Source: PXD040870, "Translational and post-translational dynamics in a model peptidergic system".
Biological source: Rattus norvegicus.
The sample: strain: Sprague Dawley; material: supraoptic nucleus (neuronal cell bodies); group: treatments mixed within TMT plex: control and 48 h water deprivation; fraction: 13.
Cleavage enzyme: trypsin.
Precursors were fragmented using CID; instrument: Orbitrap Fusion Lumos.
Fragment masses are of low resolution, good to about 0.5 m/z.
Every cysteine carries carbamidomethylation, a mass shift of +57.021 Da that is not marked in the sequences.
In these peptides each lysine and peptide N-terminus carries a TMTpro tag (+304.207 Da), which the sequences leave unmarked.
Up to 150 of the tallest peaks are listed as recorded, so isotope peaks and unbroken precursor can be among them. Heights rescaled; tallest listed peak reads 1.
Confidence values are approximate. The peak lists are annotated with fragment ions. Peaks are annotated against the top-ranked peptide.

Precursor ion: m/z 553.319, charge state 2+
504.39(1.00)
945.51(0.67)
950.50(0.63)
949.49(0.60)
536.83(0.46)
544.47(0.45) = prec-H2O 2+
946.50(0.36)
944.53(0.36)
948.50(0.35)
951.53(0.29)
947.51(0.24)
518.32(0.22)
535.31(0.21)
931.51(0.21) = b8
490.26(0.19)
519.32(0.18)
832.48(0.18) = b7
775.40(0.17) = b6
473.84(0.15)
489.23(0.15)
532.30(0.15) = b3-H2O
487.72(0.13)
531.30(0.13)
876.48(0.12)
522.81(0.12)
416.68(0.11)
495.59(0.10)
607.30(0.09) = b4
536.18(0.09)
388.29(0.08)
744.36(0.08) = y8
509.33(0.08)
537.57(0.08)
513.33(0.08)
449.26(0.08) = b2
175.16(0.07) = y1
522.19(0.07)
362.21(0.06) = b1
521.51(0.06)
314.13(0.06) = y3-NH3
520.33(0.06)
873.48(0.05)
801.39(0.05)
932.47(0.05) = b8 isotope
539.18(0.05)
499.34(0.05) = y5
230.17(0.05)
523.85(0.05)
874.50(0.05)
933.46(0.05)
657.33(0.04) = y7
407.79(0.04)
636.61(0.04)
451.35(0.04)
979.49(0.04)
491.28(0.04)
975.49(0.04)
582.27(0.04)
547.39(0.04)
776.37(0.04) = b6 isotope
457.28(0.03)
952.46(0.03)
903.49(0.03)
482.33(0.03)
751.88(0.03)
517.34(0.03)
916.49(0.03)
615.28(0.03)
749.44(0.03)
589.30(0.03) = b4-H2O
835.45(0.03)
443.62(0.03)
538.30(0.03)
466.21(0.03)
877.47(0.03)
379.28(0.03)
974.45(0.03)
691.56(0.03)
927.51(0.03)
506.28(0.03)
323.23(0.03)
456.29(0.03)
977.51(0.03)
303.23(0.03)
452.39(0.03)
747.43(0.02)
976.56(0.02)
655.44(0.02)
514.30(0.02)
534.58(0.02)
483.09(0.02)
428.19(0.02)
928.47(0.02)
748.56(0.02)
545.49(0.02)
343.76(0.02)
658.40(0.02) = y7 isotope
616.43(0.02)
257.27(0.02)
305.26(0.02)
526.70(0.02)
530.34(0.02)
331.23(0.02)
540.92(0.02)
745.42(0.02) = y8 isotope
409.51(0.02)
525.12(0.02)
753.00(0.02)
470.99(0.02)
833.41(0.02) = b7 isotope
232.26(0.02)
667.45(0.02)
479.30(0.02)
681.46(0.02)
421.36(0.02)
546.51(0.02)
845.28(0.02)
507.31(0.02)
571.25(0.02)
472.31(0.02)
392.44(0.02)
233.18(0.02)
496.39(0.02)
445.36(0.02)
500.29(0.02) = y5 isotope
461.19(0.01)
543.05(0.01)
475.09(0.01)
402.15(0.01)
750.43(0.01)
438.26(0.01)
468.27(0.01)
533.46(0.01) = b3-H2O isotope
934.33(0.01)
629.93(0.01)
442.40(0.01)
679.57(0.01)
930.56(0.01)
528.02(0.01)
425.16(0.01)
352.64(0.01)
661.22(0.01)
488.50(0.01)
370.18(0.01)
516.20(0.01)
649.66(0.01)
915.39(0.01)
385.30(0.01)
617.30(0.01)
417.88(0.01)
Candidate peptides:
1. GSTGPAGVR (confidence 90%)
Modified residues: only the fixed ones; Formula: C40[13C]7H81N13[15N]2O15; Monoisotopic mass: 1104.6212 Da; Share of listed intensity explained: 16%; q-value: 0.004; Protein: Collagen alpha-2(I) chain (Col1a2, P02466); Location: 430-438; Taxon: Rattus norvegicus; Stretches of unproven order: T3-G4, P5-A6